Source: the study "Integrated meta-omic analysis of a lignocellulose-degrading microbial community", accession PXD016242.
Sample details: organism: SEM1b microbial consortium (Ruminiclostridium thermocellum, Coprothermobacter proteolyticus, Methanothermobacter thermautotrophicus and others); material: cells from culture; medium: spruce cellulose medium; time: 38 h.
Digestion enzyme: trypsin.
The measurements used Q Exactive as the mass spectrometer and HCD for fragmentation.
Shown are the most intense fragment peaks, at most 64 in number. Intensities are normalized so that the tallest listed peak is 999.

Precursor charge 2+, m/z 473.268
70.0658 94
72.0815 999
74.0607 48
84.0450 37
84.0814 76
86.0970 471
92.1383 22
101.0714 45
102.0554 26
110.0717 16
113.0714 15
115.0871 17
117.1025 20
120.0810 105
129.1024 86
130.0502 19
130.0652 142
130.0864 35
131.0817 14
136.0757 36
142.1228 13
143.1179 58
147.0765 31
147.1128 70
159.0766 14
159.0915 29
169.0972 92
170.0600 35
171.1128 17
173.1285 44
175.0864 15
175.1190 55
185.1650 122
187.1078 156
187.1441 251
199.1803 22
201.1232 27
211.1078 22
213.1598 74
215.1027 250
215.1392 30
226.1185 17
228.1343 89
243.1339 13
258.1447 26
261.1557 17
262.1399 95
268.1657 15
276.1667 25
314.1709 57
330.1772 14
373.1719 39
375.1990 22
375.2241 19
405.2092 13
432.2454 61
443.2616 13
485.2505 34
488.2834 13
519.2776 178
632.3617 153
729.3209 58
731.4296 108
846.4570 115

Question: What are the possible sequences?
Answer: VDVLSGLDK (prob. 0.99)

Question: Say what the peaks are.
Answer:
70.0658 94 n/a
72.0815 999 immonium V
74.0607 48 n/a
84.0450 37 n/a
84.0814 76 immonium K-NH3
86.0970 471 immonium L/I
92.1383 22 n/a
101.0714 45 n/a
102.0554 26 n/a
110.0717 16 n/a
113.0714 15 n/a
115.0871 17 n/a
117.1025 20 n/a
120.0810 105 n/a
129.1024 86 y(1)-H2O
130.0502 19 n/a
130.0652 142 n/a
130.0864 35 y(1)-NH3
131.0817 14 n/a
136.0757 36 n/a
142.1228 13 n/a
143.1179 58 int. GL-CO
147.0765 31 n/a
147.1128 70 y(1)
159.0766 14 n/a
159.0915 29 n/a
169.0972 92 n/a
170.0600 35 n/a
171.1128 17 int. GL
173.1285 44 int. LS-CO
175.0864 15 n/a
175.1190 55 n/a
185.1650 122 int. VL-CO
187.1078 156 a(2)
187.1441 251 n/a
199.1803 22 n/a
201.1232 27 int. LS
211.1078 22 n/a
213.1598 74 int. VL
215.1027 250 b(2)
215.1392 30 n/a
226.1185 17 n/a
228.1343 89 n/a
243.1339 13 n/a
258.1447 26 int. LSG
261.1557 17 n/a
262.1399 95 y(2)
268.1657 15 n/a
276.1667 25 n/a
314.1709 57 b(3)
330.1772 14 n/a
373.1719 39 int. SGLD
375.1990 22 n/a
375.2241 19 y(3)
405.2092 13 n/a
432.2454 61 y(4)
443.2616 13 n/a
485.2505 34 n/a
488.2834 13 n/a
519.2776 178 y(5)
632.3617 153 y(6)
729.3209 58 n/a
731.4296 108 y(7)
846.4570 115 y(8)

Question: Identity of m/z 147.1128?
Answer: Ion: y(1). m/z: 147.1128. Corresponds to the last residue (K), charge 1+.

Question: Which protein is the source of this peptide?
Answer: Adenylosuccinate synthetase (purA, B5Y8A7, Coprothermobacter proteolyticus), residues 316 to 324.